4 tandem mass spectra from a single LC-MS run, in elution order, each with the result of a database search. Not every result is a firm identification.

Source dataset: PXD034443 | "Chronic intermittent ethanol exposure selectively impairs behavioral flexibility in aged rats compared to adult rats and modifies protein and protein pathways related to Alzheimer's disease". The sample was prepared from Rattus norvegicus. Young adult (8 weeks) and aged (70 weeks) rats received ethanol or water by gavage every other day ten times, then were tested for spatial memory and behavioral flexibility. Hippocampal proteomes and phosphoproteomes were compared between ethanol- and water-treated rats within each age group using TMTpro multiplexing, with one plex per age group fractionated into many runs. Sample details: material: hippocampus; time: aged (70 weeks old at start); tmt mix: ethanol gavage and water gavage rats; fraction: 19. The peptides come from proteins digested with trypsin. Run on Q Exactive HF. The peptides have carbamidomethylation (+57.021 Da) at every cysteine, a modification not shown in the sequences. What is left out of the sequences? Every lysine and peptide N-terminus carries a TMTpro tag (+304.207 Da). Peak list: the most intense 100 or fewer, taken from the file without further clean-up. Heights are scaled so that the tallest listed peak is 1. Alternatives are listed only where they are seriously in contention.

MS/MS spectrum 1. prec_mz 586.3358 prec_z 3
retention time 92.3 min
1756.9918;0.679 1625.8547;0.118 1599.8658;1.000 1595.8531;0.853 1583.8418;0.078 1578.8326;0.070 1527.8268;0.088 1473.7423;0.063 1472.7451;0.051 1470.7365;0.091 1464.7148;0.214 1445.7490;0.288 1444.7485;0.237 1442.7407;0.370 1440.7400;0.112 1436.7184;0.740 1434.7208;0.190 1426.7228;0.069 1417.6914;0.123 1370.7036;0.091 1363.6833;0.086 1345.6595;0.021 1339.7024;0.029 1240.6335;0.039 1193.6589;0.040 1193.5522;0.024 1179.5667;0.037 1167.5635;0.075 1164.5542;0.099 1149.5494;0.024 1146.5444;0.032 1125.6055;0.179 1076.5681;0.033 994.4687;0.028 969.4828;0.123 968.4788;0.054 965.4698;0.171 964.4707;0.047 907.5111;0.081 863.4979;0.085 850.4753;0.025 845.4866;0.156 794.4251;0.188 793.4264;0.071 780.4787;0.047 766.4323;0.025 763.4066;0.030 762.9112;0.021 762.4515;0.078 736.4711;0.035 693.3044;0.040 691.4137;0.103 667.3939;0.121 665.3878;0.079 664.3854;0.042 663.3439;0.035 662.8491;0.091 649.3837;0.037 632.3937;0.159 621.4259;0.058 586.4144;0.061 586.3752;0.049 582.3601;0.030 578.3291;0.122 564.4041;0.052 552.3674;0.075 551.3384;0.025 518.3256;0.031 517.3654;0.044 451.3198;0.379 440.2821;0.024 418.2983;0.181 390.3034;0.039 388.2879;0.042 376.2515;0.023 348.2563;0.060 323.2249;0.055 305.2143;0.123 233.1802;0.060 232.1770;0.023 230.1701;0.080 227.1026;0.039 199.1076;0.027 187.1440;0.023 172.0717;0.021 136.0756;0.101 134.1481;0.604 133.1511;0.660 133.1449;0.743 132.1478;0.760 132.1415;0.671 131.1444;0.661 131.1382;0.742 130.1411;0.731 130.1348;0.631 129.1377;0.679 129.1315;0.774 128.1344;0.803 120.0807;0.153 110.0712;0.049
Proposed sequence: unassigned

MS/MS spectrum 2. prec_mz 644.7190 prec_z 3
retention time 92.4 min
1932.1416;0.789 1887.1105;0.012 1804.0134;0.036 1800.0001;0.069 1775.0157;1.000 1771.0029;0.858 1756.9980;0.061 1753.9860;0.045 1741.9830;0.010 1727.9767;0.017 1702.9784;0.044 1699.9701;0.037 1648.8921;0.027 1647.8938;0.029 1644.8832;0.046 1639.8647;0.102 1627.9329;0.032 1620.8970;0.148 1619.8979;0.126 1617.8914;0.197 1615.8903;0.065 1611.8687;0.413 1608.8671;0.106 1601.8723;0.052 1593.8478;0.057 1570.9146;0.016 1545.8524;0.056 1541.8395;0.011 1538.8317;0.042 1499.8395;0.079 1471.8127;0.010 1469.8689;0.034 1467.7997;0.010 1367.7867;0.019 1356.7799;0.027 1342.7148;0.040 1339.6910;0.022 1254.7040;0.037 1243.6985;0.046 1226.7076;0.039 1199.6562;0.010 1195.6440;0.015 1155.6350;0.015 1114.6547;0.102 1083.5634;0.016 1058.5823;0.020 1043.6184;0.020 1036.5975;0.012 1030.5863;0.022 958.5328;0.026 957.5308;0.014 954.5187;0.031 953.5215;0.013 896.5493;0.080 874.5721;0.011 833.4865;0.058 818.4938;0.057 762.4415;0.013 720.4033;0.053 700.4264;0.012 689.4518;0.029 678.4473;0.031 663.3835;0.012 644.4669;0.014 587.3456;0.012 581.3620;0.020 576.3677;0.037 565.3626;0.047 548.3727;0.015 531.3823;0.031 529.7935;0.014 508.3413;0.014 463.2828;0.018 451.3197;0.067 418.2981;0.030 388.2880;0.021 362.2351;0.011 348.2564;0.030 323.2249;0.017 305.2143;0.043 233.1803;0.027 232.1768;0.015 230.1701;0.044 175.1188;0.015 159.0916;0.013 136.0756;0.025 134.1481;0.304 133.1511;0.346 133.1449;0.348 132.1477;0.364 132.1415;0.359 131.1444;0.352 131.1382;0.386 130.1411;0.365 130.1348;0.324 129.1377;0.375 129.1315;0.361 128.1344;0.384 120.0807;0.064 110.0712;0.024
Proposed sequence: unassigned

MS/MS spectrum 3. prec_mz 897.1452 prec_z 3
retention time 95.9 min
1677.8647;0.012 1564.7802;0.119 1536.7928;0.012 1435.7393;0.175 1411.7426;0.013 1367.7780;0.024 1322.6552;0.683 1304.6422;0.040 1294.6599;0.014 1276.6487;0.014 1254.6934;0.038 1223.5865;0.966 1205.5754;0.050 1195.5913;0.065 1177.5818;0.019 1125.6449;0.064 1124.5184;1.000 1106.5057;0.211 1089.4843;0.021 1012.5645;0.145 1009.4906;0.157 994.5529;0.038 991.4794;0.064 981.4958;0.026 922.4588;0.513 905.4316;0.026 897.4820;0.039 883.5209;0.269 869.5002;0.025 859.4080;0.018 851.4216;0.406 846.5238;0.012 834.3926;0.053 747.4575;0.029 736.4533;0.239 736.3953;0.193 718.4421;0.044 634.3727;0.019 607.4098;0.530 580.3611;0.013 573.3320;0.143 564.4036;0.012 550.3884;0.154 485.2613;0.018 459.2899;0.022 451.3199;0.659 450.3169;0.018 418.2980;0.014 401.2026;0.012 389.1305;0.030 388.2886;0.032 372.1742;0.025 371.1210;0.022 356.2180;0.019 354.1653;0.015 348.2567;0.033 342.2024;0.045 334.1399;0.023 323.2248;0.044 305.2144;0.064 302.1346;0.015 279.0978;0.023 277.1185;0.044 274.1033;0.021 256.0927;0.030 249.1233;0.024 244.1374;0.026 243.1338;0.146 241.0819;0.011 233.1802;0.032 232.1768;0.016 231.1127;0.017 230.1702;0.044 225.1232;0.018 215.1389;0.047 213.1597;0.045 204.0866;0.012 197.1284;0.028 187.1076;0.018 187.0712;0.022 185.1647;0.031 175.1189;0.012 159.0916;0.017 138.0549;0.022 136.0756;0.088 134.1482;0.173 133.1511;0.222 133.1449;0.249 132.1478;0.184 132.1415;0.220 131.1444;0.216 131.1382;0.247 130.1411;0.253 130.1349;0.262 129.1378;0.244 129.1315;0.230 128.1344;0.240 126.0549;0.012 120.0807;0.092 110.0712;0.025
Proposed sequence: PGNYDASDVVLELEFEGVK
Certainty: 98%
PTMs: only the fixed ones
Precursor mass error: -0.2 ppm
Peptide ends: one end was not made by the enzyme
Ions assigned:
120.0807	imm(F)
128.1344	reporter ion
129.1315	reporter ion
129.1378	reporter ion
130.1349	reporter ion
130.1411	reporter ion
131.1382	reporter ion
131.1444	reporter ion
132.1415	reporter ion
132.1478	reporter ion
133.1449	reporter ion
133.1511	reporter ion
134.1482	reporter ion
136.0756	imm(Y)
185.1647	internal VL-CO
187.0712	internal DA
213.1597	internal VL
215.1389	internal LE-CO
225.1232	internal LE-H2O
243.1338	internal LE
244.1374	internal LE isotope
249.1233	internal EF-CO
256.0927	internal DAS-H2O
274.1033	internal DAS
277.1185	internal EF
279.0978	internal YD
302.1346	internal SDV
305.2144	whole tag
334.1399	internal FEG
342.2024	internal VLE
354.1653	internal ELE-H2O
356.2180	internal LEL
372.1742	internal ELE
389.1305	internal DASD
401.2026	internal SDVV
451.3199	y1+
459.2899	b2+
485.2613	internal LELE
550.3884	y2+
573.3320	b3+
607.4098	y3+
718.4421	y4-H2O+
736.3953	b4+
736.4533	y4+
834.3926	b5-NH3+
851.4216	b5+
883.5209	y5+
905.4316	b6-NH3+
922.4588	b6+
981.4958	a7+
991.4794	b7-H2O+
994.5529	y6-H2O+
1009.4906	b7+
1012.5645	y6+
1106.5057	b8-H2O+
1124.5184	b8+
1125.6449	y7+
1195.5913	a9+
1205.5754	b9-H2O+
1223.5865	b9+
1254.6934	y8+
1294.6599	a10+
1304.6422	b10-H2O+
1322.6552	b10+
1367.7780	y9+
1435.7393	b11+
1536.7928	a12+
1564.7802	b12+
1677.8647	b13+

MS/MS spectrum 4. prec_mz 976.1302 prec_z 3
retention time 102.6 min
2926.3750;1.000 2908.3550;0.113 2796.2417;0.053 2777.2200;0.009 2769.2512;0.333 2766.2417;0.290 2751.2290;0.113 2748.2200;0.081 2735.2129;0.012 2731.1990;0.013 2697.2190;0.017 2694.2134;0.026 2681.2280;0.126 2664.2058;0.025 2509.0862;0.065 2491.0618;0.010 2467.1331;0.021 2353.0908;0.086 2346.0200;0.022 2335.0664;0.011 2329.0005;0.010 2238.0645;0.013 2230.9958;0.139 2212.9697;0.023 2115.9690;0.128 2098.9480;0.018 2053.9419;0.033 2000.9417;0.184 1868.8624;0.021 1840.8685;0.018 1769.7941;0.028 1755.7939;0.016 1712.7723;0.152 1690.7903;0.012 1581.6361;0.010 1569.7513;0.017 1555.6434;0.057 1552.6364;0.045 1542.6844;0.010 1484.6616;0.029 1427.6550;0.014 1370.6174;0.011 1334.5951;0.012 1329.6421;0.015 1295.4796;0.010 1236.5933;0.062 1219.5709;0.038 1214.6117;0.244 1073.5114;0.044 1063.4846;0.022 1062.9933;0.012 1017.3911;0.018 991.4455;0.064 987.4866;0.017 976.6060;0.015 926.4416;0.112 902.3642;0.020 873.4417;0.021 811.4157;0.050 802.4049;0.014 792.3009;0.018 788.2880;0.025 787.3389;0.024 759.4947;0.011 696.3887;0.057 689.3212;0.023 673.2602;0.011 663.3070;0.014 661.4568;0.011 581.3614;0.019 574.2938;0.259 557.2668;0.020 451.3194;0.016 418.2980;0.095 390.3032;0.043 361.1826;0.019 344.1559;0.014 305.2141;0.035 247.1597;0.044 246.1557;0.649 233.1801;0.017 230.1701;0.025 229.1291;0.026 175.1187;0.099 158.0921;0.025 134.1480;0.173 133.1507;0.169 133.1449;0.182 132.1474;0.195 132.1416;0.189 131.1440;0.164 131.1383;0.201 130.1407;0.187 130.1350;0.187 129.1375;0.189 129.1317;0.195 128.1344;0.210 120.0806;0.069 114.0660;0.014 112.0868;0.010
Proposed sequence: unidentified